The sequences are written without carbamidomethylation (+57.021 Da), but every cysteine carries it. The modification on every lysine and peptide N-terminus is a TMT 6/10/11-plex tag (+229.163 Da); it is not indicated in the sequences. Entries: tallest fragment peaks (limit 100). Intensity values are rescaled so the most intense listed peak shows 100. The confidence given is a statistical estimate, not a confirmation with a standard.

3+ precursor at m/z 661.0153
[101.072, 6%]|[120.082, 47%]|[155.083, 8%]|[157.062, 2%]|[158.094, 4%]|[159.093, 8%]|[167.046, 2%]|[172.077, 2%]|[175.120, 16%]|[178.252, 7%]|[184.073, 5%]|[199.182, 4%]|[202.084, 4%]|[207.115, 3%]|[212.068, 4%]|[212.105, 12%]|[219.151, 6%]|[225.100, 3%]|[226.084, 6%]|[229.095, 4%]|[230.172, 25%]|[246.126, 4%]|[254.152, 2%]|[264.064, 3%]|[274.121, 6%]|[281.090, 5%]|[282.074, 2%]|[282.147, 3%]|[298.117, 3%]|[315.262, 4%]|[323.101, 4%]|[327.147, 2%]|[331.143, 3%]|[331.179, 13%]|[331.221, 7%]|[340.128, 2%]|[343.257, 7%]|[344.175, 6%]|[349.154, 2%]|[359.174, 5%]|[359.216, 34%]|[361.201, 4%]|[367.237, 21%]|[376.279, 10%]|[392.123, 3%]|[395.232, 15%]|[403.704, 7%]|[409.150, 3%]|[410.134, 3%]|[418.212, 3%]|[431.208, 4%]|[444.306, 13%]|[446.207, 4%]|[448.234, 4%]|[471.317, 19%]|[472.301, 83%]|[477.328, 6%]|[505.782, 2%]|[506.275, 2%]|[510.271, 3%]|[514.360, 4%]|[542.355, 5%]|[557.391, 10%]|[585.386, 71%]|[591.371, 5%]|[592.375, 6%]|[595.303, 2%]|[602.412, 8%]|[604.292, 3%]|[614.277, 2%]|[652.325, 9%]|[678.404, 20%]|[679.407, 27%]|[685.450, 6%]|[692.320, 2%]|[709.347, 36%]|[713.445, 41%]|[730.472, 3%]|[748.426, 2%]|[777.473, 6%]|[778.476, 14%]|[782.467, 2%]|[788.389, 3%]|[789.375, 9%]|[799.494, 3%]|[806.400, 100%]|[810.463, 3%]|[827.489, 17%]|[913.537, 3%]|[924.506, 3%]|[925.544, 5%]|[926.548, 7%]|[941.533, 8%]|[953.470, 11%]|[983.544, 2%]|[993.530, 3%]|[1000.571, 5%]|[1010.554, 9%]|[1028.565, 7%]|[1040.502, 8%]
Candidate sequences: {"ELIQNNSFPGGFSWR": "high, 99%"}
Elemental formula: C88[13C]4H134N23[15N]O25
Share of listed intensity explained: 69%
Stretches of unproven order: none
Ions assigned: y7 at 806.400, b2 at 472.301, b3 at 585.386, immonium F at 120.082, b4 at 713.445, y6 at 709.347, b1 at 359.216, tag ion at 230.172, b5 at 827.489, y1 at 175.120, a2 at 444.306, int PGG at 212.105, y8 at 953.470, a3 at 557.391, b7-18 at 1010.554, y7-17 at 789.375, y5 at 652.325, b6 at 941.533, int PG at 155.083, y9 at 1040.502, immonium W at 159.093, y7(2+) at 403.704, a1 at 331.221, b7 at 1028.565, immonium Q at 101.072, int SW at 274.121, a4 at 685.450, y2-17 at 344.175, int FPGG at 359.174, int NS-18 at 184.073, a7 at 1000.571, y3 at 448.234, y3-17 at 431.208, int NSFP at 446.207, int NN at 229.095, int NS at 202.084, int SW-28 at 246.126, y2 at 361.201, y1-17 at 158.094, y7-18 at 788.389, b5-17 at 810.463, a5 at 799.494, b6-17 at 924.506, int NSF-18 at 331.143, a6 at 913.537, y6-17 at 692.320, int NSF at 349.154, y4 at 595.303

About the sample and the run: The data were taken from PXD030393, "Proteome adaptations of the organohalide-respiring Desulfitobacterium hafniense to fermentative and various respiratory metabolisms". The sample comes from Desulfitobacterium hafniense DCB-2. Experimental condition: strain: DCB-2; material: cells; extract: OFF-Gel peptide fraction; fraction: 07. Proteins were subjected to digestion with trypsin. Acquired on Orbitrap Fusion Lumos with HCD.